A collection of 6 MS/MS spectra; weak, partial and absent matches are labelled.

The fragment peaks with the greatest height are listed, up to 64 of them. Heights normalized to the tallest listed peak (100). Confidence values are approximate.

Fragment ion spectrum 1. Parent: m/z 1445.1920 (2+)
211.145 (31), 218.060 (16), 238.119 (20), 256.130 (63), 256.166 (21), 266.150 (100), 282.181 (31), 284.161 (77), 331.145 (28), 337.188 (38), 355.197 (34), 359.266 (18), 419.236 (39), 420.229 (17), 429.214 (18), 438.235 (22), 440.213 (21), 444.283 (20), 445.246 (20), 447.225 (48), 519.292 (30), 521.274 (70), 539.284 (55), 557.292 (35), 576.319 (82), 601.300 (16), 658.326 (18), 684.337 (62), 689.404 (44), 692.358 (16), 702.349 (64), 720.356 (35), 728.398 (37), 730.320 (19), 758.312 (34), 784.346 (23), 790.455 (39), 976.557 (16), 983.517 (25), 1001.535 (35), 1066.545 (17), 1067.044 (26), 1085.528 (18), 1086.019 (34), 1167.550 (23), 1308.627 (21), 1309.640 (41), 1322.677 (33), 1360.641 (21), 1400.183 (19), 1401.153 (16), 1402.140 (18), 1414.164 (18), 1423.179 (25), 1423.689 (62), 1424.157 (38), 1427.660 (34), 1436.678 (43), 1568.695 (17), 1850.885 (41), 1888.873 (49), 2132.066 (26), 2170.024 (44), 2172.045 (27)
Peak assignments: y(3) at 359.266; y(4) at 519.292; y(5) at 576.319; y(6) at 689.404; y(7) at 790.455; y(9) at 976.557; y(13) at 1322.677; y(18) at 1888.873; y(21) at 2170.024; y(21)^2 at 1085.528; y(25)^2 at 1308.627; b(6) at 557.292; b(7) at 720.356; b(10) at 1001.535; b(3)-18 at 256.130; b(5)-18 at 440.213; b(6)-18 at 539.284; b(7)-18 at 702.349; b(10)-18 at 983.517; a(7) at 692.358; p-17^2 at 1436.678; int PSV-18 at 266.150; int PLA at 282.181; int PSV at 284.161; int LGC[Carbamidomethyl] at 331.145; int APSV at 355.197; int YPLA at 445.246; int PSVY at 447.225
Proposed peptides:
  TTAPSVYPLAPVC[Carbamidomethyl]GDTTGSSVTLGC[Carbamidomethyl]LVK and a potassium ion in place of a proton (+37.956 Da), position not fixed by the fragments [weak]

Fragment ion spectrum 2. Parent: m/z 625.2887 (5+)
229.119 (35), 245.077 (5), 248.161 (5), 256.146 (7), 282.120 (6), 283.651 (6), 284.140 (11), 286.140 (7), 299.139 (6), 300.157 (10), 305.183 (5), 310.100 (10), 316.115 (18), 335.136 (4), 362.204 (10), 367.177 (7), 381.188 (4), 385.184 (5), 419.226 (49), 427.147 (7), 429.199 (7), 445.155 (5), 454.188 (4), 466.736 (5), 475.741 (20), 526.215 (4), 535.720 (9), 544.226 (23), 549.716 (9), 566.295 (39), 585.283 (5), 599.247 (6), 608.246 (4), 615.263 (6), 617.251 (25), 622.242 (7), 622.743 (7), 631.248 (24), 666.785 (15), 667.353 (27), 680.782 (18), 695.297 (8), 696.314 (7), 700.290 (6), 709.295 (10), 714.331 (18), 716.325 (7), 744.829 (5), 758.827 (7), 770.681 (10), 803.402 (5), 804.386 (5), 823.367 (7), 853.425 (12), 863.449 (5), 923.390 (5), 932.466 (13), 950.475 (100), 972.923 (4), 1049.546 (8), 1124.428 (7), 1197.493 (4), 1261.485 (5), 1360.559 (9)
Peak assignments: y(2) at 248.161; y(3) at 305.183; y(4) at 362.204; y(5) at 419.226; y(6) at 566.295; y(6)^2 at 283.651; y(17)^3 at 716.325; y(18)^3 at 770.681; b(2) at 229.119; b(3) at 300.157; b(4) at 429.199; b(5) at 544.226; b(7) at 714.331; b(5)-18 at 526.215; int GSH at 282.120; int DLG at 286.140; int AED at 316.115; int GSHV at 381.188; int EAED at 445.155
Proposed peptides:
  VEAEDLGVYYC[Glutathione]FQGSHVPRTFGGGTK [moderate]

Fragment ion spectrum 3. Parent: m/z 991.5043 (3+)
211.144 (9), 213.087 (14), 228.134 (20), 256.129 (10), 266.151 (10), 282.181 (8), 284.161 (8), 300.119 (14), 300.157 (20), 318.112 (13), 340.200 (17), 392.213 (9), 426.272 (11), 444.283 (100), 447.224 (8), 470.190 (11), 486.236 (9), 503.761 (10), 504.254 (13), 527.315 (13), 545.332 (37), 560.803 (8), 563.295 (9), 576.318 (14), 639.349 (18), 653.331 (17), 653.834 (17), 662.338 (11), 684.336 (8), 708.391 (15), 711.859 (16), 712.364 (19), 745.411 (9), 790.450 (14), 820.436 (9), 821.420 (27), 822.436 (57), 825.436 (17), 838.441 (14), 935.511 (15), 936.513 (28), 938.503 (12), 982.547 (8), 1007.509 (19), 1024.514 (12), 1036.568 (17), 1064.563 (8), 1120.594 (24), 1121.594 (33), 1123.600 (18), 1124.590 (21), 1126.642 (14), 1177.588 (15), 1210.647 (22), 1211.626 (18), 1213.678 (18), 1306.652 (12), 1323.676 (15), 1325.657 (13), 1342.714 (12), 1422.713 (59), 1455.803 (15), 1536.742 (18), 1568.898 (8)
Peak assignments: y(4) at 444.283; y(5) at 545.332; y(6) at 708.391; y(7) at 822.436; y(8) at 935.511; y(9) at 1036.568; y(10) at 1123.600; y(11) at 1210.647; y(12) at 1325.657; y(13) at 1422.713; y(13)^2 at 711.859; y(14) at 1536.742; b(8) at 838.441; b(9) at 1024.514; b(12) at 1323.676; b(12)^2 at 662.338; y(4)-18 at 426.272; y(5)-18 at 527.315; b(8)-18 at 820.436; b(8)-17 at 821.420; b(9)-17 at 1007.509; b(9)-18^2 at 503.761; b(9)-17^2 at 504.254; b(10)-17 at 1120.594; b(11)-17 at 1177.588; b(12)-17 at 1306.652; b(12)-18^2 at 653.331; b(12)-17^2 at 653.834; int PD at 213.087; int IN at 228.134; int PDS at 300.119; int GLE at 300.157; int PGK[Carbamidomethyl] at 340.200; int GLEW at 486.236; int PGK[Carbamidomethyl]GLE at 639.349; y(13)^2 iso1 at 712.364; b(10)-17 iso1 at 1121.594
Proposed peptides:
  QAPGK[Carbamidomethyl]GLEWIGEINPDSSTINYTPSLK [weak]
  QAPGKGLE[Carbamidomethyl]WIGEINPDSSTINYTPSLK [very weak]

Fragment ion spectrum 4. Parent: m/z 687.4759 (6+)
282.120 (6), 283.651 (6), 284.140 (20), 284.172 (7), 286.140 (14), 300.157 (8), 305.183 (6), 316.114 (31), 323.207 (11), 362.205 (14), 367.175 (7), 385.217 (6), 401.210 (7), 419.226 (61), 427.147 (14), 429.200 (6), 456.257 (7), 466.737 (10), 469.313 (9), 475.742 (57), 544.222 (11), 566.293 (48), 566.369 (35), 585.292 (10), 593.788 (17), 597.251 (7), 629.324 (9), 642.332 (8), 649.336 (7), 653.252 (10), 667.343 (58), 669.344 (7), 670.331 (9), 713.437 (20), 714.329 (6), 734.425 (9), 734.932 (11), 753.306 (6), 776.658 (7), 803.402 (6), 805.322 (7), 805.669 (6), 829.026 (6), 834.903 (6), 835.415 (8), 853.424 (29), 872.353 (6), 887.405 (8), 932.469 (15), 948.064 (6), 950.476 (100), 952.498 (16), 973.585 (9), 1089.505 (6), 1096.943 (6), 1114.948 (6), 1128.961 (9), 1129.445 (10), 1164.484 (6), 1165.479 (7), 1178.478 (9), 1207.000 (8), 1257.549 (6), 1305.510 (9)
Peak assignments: y(3) at 305.183; y(4) at 362.205; y(5) at 419.226; y(6) at 566.293; y(6)^2 at 283.651; y(7) at 667.343; y(8) at 853.424; y(9) at 950.476; y(9)^2 at 475.742; y(7)-18 at 649.336; y(8)-18 at 835.415; y(9)-18 at 932.469; y(9)-18^2 at 466.737; int PW at 284.140
Proposed peptides:
  SGSDYSLTISSLESEDFVDYYC[Carbamidomethyl]LQYASSPWTFGGGTK via the M+2 peak [weak]

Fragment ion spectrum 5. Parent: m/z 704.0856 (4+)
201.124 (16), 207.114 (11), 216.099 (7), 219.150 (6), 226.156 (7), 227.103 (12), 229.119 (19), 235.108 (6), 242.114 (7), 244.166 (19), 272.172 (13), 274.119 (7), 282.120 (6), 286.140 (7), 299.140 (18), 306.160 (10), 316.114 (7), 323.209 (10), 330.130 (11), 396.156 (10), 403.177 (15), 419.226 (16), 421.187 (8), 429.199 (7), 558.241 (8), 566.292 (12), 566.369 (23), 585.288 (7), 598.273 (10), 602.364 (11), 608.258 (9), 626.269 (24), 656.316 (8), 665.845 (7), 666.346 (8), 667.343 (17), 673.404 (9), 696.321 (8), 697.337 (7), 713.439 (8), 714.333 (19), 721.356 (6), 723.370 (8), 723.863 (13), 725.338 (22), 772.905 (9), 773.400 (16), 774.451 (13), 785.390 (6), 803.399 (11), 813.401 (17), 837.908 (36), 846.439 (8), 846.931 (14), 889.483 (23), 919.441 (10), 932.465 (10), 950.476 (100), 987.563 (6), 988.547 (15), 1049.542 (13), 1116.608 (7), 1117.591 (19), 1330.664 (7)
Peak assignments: y(5) at 419.226; y(6) at 566.292; y(7) at 667.343; y(16)^2 at 837.908; b(2) at 229.119; b(4) at 429.199; b(7) at 714.333; b(7)-18 at 696.321; a(2) at 201.124
Proposed peptides:
  VEAEDLGIYFC[Carbamidomethyl]SQTTHVPPTFGGGTK via the M+2 peak [moderate]
  VEAEDLGIYFC[Carbamidomethyl]SQ[Deamidated]TTHVPPTFGGGTK via the M+1 peak [very weak]

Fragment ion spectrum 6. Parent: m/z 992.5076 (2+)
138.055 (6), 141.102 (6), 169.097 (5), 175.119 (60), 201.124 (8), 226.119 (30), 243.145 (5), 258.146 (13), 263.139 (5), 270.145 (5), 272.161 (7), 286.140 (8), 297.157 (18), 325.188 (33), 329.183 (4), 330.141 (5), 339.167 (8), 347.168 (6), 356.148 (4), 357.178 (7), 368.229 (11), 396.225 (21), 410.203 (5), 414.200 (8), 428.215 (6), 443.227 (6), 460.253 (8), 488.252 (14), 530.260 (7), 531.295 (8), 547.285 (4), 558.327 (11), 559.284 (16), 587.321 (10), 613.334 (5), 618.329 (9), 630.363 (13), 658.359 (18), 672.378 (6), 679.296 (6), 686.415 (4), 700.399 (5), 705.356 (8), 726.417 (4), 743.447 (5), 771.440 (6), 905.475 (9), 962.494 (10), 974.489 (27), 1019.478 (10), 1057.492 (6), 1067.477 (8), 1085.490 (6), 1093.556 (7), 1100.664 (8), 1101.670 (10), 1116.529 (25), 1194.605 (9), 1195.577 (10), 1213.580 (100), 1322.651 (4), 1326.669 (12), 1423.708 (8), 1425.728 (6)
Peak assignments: y(8) at 1019.478; y(9) at 1116.529; y(10) at 1213.580; y(11) at 1326.669; y(12) at 1425.728; b(2) at 169.097; b(3) at 297.157; b(4) at 396.225; b(5) at 559.284; b(6) at 658.359; b(7) at 771.440; y(10)-18 at 1195.577; a(2) at 141.102; a(4) at 368.229; a(5) at 531.295; a(6) at 630.363; a(7) at 743.447; int PQV at 325.188; int PEE at 356.148; int PQVY at 488.252; int PQVYV at 587.321; int PPPEEE at 679.296
Proposed peptides:
  APQVYVLPPPEEEMTK[Formyl]K [moderate]
  APQVYVLPPPEEEMT[Formyl]KK [very weak]

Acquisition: The protease here was trypsin. These are HCD spectra acquired on Q Exactive HF.